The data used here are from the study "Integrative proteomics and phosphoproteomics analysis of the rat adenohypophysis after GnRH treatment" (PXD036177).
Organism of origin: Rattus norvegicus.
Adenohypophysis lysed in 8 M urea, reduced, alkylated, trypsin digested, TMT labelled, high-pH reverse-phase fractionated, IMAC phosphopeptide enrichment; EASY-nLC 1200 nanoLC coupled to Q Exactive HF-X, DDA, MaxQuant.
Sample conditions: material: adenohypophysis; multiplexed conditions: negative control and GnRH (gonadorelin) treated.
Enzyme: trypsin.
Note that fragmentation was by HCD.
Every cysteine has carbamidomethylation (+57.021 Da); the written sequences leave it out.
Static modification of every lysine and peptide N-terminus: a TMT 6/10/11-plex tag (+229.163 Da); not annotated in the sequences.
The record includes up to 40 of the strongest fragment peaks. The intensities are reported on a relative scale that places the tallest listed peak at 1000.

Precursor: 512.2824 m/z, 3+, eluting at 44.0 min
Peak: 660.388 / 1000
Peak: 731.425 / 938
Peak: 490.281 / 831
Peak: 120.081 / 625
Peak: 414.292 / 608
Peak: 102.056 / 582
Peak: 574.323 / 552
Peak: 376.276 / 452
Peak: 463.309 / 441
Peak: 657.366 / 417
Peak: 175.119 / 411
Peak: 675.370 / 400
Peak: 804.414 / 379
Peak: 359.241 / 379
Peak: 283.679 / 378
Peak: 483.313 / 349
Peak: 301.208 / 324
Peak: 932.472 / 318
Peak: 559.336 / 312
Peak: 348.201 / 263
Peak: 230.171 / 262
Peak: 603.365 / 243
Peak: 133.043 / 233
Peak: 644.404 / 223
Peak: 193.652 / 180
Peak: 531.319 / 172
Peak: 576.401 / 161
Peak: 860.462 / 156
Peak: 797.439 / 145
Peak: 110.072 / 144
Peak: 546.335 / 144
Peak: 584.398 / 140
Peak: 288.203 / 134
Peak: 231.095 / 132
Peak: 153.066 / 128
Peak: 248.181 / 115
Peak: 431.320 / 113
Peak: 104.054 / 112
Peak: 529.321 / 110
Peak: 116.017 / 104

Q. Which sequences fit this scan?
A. AICTEAGLMALR
Posterior probability: 0.99

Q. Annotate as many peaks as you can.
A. {"imm E": 102.056, "imm M": 104.054, "imm C(cam)": 133.043, "y1": 175.119, "intact tag": 230.171, "y2": 288.203, "b1": 301.208, "y3": 359.241, "b2": 414.292, "y4": 490.281, "b3": 574.323, "y5": 603.365, "b4-H2O": 657.366, "y6": 660.388, "b4": 675.370, "y7": 731.425, "b5": 804.414, "y8": 860.462, "b7": 932.472}

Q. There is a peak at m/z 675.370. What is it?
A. Identity of m/z 675.370: b4 - the first 4 residues (AICT), charge 1+.

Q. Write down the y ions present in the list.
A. y1, y2, y3, y4, y5, y6, y7 and y8.

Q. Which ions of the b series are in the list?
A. b1, b2, b3, b4, b5 and b7.